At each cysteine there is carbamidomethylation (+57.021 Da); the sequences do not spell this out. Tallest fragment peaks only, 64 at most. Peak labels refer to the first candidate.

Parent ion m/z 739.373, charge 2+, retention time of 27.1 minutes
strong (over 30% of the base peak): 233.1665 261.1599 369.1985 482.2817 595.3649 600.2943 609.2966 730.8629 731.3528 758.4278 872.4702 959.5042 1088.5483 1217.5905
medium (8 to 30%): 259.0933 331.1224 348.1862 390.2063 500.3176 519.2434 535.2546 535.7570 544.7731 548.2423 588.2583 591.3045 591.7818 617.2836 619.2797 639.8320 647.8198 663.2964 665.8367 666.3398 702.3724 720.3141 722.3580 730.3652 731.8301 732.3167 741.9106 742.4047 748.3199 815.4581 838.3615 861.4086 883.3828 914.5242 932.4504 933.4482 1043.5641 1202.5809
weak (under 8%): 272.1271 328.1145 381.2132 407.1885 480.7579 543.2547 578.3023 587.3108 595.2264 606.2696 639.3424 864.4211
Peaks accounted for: 369.1985 [y3]; 482.2817 [y4]; 595.3649 [y5]; 758.4278 [y6]; 872.4702 [y7]; 959.5042 [y8]; 1088.5483 [y9]; 544.7731 [y9++]; 1217.5905 [y10]; 609.2966 [y10++]; 665.8367 [y11++]; 261.1599 [b2]; 390.2063 [b3]; 519.2434 [b4]; 606.2696 [b5]; 720.3141 [b6]; 883.3828 [b7]; 600.2943 [y10-H2O++]; 588.2583 [b5-H2O]; 233.1665 [a2]; 730.3652 [prec-H2O++]; 730.8629 [prec-NH3++]; 259.0933 [int. EE]; 331.1224 [int. ESN]; 666.3398 [y11++ M+1]
Sequence: FIEESNYIIGHR [99%]
PTMs: none
Monoisotopic mass: 1476.7361 Da
Intensity explained: 68%
Bond coverage: 9 of 11
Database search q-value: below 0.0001
Order taken from the database: G10-R12

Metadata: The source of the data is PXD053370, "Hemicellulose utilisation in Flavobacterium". Sample: Flavobacterium sp. F52. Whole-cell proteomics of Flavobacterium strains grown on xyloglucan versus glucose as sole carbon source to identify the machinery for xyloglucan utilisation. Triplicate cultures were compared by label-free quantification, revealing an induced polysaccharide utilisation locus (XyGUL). Sample details: strain: DSM2064 (UW101); material: whole cells; medium: minimal A medium with xyloglucan. Proteins were cut into peptides with trypsin. Instrument of acquisition: Orbitrap Fusion.